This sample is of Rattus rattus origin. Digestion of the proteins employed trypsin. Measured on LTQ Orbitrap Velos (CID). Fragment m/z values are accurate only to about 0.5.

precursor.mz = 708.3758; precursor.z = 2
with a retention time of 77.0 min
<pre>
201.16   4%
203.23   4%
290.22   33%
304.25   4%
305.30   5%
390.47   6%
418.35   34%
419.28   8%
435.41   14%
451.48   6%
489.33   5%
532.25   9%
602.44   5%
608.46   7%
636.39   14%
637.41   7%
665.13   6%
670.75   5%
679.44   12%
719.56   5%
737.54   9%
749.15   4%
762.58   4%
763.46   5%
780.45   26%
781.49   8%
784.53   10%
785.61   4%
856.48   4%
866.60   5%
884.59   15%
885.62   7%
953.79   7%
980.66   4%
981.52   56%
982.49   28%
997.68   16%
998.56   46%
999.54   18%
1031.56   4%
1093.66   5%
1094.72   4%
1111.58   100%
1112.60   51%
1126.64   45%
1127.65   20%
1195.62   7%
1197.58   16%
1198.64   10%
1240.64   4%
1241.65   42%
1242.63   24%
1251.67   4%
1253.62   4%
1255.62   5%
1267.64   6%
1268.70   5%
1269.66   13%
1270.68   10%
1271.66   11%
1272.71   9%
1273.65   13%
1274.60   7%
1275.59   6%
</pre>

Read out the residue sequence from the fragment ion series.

Converting the precursor at m/z 708.3758 (2+) to neutral mass gives 1414.737 Da.

Start at 19.018 (water plus a proton) and follow the y series from the C-terminus:
y2 290.22: +271.20 = a gap consistent with D + R
y3 419.28: +129.06 = E
y4 532.25: +112.97 = L/I
y5 679.44: +147.19 = F
y6 780.45: +101.01 = T
y? 998.56: +218.11 = a gap consistent with A + F, or A + M(+15.99), or M + S
MH+ exceeds the last y ion by 417.18, corresponding to L/I with the terminal +304.21

In the b series, reading runs from the N-terminus and begins at a proton (1.007):
b1 418.35: +417.34 = L/I with the terminal +304.21
b? 636.39: +218.04 = a gap consistent with A + F, or A + M(+15.99), or M + S
b? 737.54: +101.15 = T
b? 884.59: +147.05 = F
b? 997.68: +113.09 = L/I
b? 1126.64: +128.96 = E
b? 1241.65: +115.01 = D
Mass difference, last b ion to MH+ minus H2O: 156.08 = R

From these steps alone: [iTRAQ8plex]-L[gap 218.04]TFLEDR. Any L could be I.

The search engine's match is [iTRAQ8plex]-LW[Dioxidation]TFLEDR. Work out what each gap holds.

W[Dioxidation] weighs 218.069, for the gap of 218.04.
The whole peptide comes to 1414.740 Da, against 1414.737 measured.

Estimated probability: 90%
Peak identities: {"290.22": "y2", "390.47": "a1", "418.35": "b1", "419.28": "y3", "532.25": "y4", "608.46": "a2", "636.39": "b2", "637.41": "b2 isotope", "679.44": "y5", "719.56": "b3-18", "737.54": "b3", "762.58": "y6-18", "763.46": "y6-17", "780.45": "y6", "781.49": "y6 isotope", "866.60": "b4-18", "884.59": "b4", "885.62": "b4 isotope", "981.52": "y7-17", "982.49": "y7-17 isotope", "997.68": "b5", "998.56": "y7", "999.54": "y7 isotope", "1126.64": "b6", "1127.65": "b6 isotope", "1241.65": "b7", "1242.63": "b7 isotope"}